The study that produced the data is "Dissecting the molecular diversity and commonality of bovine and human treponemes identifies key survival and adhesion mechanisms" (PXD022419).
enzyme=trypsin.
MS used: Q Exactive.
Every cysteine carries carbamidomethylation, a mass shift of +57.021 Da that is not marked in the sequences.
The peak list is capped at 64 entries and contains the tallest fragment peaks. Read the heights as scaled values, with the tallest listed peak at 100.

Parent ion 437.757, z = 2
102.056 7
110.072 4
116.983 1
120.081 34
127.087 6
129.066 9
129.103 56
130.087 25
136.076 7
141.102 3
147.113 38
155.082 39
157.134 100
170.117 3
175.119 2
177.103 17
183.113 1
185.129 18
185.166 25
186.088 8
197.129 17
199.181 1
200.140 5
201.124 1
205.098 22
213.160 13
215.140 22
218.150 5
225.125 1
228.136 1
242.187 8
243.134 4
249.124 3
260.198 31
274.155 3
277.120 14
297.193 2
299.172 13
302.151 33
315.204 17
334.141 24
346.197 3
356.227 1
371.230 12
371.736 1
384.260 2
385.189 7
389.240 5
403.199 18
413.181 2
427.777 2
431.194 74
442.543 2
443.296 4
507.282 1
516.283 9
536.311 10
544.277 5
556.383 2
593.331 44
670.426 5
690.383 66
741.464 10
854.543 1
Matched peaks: 157.134 [a2], 431.194 [PGFE internal], 690.383 [y6], 129.103 [y1-18], 593.331 [y5], 155.082 [PG internal], 147.113 [y1], 120.081 [immonium F], 302.151 [PGF internal], 260.198 [y2], 130.087 [y1-17], 334.141 [GFE internal], 205.098 [GF internal], 185.129 [b2], 177.103 [GF-28 internal], 277.120 [FE internal], 371.230 [y3-18], 536.311 [y4], 242.187 [y2-18], 102.056 [immonium E], 127.087 [PG-28 internal], 544.277 [PGFEI internal], 389.240 [y3], 249.124 [FE-28 internal]
Best hit: AIPGFEIK - 99%
Modifications: none; Molecular formula: C42H67N9O11; Calculated monoisotopic mass: 873.4960 Da; Matched intensity: 74%; Cleavages seen: 6 of 7; Protein match: Uncharacterized protein (FUT82_04225, A0A0B7GWT7); Position in protein: 51-58; Stretches of unproven order: A1-I2
Likely co-fragmented peptide: EIIVLANLKPAK, charge 3, m/z 436.95; its peaks: 218.150 [y2], 243.134 [b2], 315.204 [y3], 443.296 [y4], 556.383 [y5], 670.426 [y6], 741.464 [y7], 854.543 [y8]